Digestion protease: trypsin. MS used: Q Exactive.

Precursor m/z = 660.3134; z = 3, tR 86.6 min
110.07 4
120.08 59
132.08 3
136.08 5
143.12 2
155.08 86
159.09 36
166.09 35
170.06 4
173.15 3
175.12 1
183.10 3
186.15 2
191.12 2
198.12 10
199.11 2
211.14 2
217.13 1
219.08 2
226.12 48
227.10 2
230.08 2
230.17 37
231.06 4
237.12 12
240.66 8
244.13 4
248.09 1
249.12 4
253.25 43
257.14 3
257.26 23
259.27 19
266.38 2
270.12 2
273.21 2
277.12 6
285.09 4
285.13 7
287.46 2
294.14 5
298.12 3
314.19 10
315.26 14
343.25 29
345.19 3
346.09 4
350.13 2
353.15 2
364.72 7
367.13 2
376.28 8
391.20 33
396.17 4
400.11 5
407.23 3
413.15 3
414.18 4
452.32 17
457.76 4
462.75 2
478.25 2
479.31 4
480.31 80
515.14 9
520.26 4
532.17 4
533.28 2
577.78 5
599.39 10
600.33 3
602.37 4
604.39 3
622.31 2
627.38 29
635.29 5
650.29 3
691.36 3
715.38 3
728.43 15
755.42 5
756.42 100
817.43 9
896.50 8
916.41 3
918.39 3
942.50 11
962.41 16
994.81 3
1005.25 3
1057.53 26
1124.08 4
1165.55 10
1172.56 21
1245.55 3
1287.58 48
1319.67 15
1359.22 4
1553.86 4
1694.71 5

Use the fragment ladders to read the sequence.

Since the precursor at m/z 660.3134 has charge 3+, its neutral mass is 1977.918 Da.

The y-ion series, read from the C-terminus, with a start of 19.018 (water plus a proton):
y1 166.09: +147.07 = F
y2 237.12: +71.03 = A
y3 294.14: +57.02 = G
y4 391.20: +97.06 = P
Intact peptide (MH+) less the final y ion: 1587.73 = an unassigned stretch

With a proton (1.007) as the starting point, the b ladder from the N-terminus reads:
b1 343.25: +342.24 = L/I with the terminal +229.16
b2 480.31: +137.06 = H
b3 627.38: +147.07 = F
b4 756.42: +129.04 = E
b5 942.50: +186.08 = W
b6 1057.53: +115.03 = D
b7 1172.56: +115.03 = D
b8 1287.58: +115.02 = D

Between the cleavages of b 1287.58 and y 391.20, by the precursor mass: 301.15 = an unassigned stretch

Reading, N- to C-terminus: [TMT6plex]-LHFEWDDD{301.15}PGAF (unresolved stretches are given as masses). Mass does not tell L from I, so L stands for either.

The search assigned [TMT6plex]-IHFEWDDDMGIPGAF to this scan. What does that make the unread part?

Gap 301.15 -> MGI (301.146)
Its calculated mass is 1977.913 Da, and the precursor gives 1977.918.

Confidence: 99%
Assignments:
immonium H	110.07
immonium F	120.08
internal PG	155.08
immonium W	159.09
y1	166.09
internal IP	211.14
internal PGA	226.12
tag ion	230.17
internal DD	231.06
y2	237.12
b2++	240.66
internal FE-CO	249.12
internal HF-CO	257.14
internal FE	277.12
internal HF	285.13
y3	294.14
b3++	314.19
a1	315.26
b1	343.25
internal DDD	346.09
y4	391.20
internal HFE-H2O	396.17
internal HFE	414.18
a2	452.32
b5-H2O++	462.75
b2	480.31
b6-H2O++	520.26
internal WDDD	532.17
b7-H2O++	577.78
a3	599.39
b3	627.38
b8-H2O++	635.29
a4	728.43
b4	756.42
b5	942.50
b6	1057.53
b7	1172.56
b8	1287.58